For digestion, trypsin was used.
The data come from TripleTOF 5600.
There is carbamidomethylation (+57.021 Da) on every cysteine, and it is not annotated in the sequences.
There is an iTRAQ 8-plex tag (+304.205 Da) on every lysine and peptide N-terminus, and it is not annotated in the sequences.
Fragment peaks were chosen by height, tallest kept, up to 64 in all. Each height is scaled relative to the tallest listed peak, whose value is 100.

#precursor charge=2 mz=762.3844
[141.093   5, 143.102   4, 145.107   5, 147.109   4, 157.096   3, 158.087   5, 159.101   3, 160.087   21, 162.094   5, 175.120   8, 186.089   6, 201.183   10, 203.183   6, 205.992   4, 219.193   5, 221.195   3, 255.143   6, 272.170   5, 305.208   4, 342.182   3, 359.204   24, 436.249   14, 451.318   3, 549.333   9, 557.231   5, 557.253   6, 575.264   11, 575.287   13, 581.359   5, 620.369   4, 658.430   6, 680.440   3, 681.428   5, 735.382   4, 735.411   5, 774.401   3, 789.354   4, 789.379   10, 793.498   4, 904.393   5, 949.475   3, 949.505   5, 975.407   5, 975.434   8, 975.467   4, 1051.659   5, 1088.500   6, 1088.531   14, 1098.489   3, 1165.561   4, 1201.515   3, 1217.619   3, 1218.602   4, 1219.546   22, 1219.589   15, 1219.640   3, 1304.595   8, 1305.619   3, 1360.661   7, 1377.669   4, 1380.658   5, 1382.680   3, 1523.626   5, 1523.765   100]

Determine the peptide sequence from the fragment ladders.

Given a precursor m/z of 762.3844 and a charge of 2+, the neutral mass equals 1522.754 Da.

y ladder as read from the C-terminus, with water plus a proton (19.018) as the base:
y1 175.120: +156.102 = R
y2 272.170: +97.050 = P
y3 359.204: +87.034 = S
y5 575.287: +216.083 = a gap, perhaps D + T, or E + S
y7 789.379: +214.092 = a gap, perhaps D + V
y8 904.393: +115.014 = D
y9 975.434: +71.041 = A
y10 1088.531: +113.097 = L/I
MH+ exceeds the last y ion by 435.23, corresponding to M with the terminal +304.21

b fragments, read from the N-terminus, starting with one proton (1.007):
b1 436.249: +435.242 = M with the terminal +304.21
b2 549.333: +113.084 = L/I
b3 620.369: +71.036 = A
b4 735.411: +115.042 = D
b6 949.505: +214.094 = a gap, perhaps D + V
b8 1165.561: +216.056 = a gap, perhaps D + T, or E + S
Taking water and the last b ion from MH+ leaves 340.19 = a gap of unknown composition

Together the steps give MLAD(214.094 Da)(216.056 Da)SPR, with each open stretch written as its mass. Mass does not tell L from I, so L stands for either.

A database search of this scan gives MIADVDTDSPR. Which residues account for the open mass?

214.094: VD, 214.095 by calculation
216.056: TD, 216.075 by calculation
Whole peptide: calculated 1522.760 Da, measured 1522.754.

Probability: 0.99
Ion assignments:
- y1, 175.12
- y2, 272.17
- y3, 359.20
- y5, 575.29
- y7, 789.38
- y8, 904.39
- y9, 975.43
- y10, 1088.53
- b1, 436.25
- b2, 549.33
- b3, 620.37
- b4, 735.41
- b6, 949.51
- b8, 1165.56
- y2-NH3, 255.14
- y3-NH3, 342.18
- p, 1523.77